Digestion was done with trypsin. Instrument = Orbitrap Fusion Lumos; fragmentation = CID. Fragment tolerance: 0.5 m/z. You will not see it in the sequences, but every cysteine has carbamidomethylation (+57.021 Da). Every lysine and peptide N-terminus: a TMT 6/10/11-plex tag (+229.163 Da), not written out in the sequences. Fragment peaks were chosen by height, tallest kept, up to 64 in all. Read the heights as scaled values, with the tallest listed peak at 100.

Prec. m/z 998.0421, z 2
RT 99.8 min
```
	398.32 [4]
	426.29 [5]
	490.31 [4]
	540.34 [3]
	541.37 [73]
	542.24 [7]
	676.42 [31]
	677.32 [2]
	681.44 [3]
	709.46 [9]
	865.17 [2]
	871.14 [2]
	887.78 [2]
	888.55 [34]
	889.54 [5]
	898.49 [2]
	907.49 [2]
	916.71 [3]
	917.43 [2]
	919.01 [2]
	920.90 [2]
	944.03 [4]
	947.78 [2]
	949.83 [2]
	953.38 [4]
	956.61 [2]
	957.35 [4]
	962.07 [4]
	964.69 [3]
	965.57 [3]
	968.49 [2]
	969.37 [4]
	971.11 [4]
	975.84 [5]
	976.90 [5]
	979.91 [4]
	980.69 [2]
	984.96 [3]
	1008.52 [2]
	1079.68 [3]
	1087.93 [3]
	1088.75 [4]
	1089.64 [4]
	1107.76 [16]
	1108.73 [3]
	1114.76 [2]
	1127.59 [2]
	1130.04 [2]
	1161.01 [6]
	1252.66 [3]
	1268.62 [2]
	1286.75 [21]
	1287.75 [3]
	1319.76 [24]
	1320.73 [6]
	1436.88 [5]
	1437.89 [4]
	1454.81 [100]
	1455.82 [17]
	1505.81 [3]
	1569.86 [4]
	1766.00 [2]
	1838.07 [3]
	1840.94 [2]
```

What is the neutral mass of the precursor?
A neutral mass of 1994.070 Da follows from (m/z − 1.00728) × 2.

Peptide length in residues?
The peptide has 15 residues.

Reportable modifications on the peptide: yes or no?
Modifications to report: none.

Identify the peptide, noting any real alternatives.
1) PVDPAPTTVPDGENK (confidence 0.99)

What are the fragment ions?
1454.81: y12
541.37: b3
888.55: y6
676.42: y4
1319.76: b11
1286.75: y10
1455.82: y12 isotope
1107.76: b9
709.46: b5
542.24: b3 isotope
1320.73: b11 isotope
426.29: b2
1436.88: y12-H2O
490.31: y2
1569.86: y13
1088.75: y8
398.32: a2
1287.75: y10 isotope
1505.81: b13
1108.73: b9 isotope
1079.68: a9
681.44: a5
1008.52: b8
677.32: y4 isotope
1268.62: y10-H2O
907.49: b7

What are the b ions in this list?
b2, b3, b5, b7, b8, b9, b11 and b13.